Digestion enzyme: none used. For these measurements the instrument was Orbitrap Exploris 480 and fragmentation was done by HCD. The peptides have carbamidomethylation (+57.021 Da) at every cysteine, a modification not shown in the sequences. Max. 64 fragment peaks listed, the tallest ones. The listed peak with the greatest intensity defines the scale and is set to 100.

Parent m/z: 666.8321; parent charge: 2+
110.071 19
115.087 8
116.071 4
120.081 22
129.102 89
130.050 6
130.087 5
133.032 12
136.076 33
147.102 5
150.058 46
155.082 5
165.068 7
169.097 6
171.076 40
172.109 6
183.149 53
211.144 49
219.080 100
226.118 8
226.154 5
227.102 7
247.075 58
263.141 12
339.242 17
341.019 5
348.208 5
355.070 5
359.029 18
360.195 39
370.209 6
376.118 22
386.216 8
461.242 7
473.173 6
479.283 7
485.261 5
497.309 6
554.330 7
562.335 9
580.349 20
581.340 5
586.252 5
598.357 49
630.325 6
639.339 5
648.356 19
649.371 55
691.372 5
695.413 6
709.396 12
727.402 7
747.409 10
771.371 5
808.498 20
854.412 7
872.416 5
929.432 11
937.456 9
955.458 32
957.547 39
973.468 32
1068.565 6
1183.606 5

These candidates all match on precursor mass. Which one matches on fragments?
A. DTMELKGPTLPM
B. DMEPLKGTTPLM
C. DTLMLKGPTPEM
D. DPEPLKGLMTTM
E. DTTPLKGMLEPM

B = DMEPLKGTTPLM. Count the b and y ions that match: 6 for A, 15 for B, 2 for C, 2 for D and 2 for E.

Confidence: almost certain
Peak annotations: 150.058 = y1 | 219.080 = a2 | 247.075 = b2 | 263.141 = y2 | 339.242 = internal PLK | 360.195 = y3 | 376.118 = b3 | 461.242 = y4 | 473.173 = b4 | 479.283 = y9²⁺ | 497.309 = internal PLKGT | 586.252 = b5 | 598.357 = internal PLKGTT | 747.409 = y7 | 771.371 = b7 | 854.412 = b8-H2O | 872.416 = b8 | 955.458 = b9-H2O | 957.547 = y9 | 973.468 = b9 | 1068.565 = y10-H2O | 1183.606 = b11